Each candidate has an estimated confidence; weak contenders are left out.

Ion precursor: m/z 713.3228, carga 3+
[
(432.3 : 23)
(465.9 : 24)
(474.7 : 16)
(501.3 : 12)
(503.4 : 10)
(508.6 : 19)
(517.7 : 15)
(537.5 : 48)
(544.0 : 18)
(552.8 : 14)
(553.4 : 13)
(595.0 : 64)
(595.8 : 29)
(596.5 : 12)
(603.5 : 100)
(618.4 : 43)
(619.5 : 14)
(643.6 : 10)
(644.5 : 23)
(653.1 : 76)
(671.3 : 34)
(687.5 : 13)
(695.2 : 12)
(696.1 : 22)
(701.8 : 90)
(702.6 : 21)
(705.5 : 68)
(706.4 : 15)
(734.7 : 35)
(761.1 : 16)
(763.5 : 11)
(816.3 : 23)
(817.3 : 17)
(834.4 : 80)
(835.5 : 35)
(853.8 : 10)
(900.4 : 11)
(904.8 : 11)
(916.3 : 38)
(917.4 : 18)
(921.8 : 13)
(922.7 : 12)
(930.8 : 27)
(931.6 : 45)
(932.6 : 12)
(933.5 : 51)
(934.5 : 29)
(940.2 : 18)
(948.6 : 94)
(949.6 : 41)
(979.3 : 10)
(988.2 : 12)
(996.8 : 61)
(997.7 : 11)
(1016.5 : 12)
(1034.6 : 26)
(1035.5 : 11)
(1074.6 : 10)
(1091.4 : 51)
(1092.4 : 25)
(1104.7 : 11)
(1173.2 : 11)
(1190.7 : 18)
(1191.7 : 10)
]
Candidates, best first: {"YDNDYYVTGVNESN(deam)ATALK": "good"}
Mods: deamidation on N14 | Chemical formula: C93H136N22O36 | Theoretical neutral mass: 2136.9488 Da | Error: -1.0 ppm | Share of listed intensity explained: 64% | Bond coverage: 14 of 18 | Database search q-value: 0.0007 | From protein: LPXTG-motif cell wall anchor domain-containing protein/fimbrial isopeptide formation D2 domain-containing protein (SAMN02745229_01516, A0A1M5YIL5) | Position in protein: 99-117 | Taxon: Butyrivibrio fibrisolvens | Precursor neutral mass: 2136.947 Da | Order taken from the database: N3-Y5, Y6-V7, N11-E12
Ion assignments:
| m/z | ion |
|---|---|
| 603.5 | y12^2+ |
| 948.6 | y9 |
| 834.4 | y8 or b6 |
| 653.1 | y13^2+ or b11^2+ |
| 705.5 | y7 |
| 996.8 | b18^2+ |
| 1091.4 | b9 |
| 933.5 | b7 |
| 537.5 | b9-H2O^2+ |
| 618.4 | y6 |
| 949.6 | y9 13C |
| 734.7 | y14^2+ |
| 671.3 | b5 |
| 934.5 | b7 13C |
| 930.8 | y17^2+ |
| 1034.6 | b8 |
| 1092.4 | b9 13C |
| 816.3 | y15^2+ or b6-H2O |
| 432.3 | y4 |
| 940.2 | b17^2+ |
| 1190.7 | b10 |
| 474.7 | y9^2+ |
| 761.1 | b13^2+ |
| 706.4 | y7 13C |
| 552.8 | y11^2+ |
| 619.5 | y6 13C |
| 687.5 | y7-H2O |
| 1016.5 | b8-H2O |
| 988.2 | y18^2+ |
| 1035.5 | b8 13C |
| 904.8 | b16^2+ |
| 1104.7 | y11 |
| 1191.7 | b10 13C |
| 853.8 | b15^2+ |
| 503.4 | y5 |

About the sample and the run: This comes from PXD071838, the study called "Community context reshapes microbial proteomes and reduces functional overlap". Pellets sonicated, supernatant proteins enriched with StrataClean beads; SDS-PAGE lanes cut and in-gel digested (pairwise pellets: S-Trap plus basic pH RP fractionation). C18 nanoLC 100 min gradient, CID on LTQ Orbitrap, Orbitrap Velos Pro or Orbitrap Elite. Proteolysis: trypsin. Fragmentation was done with CID. Fragment masses are of low resolution, good to about 0.5 m/z.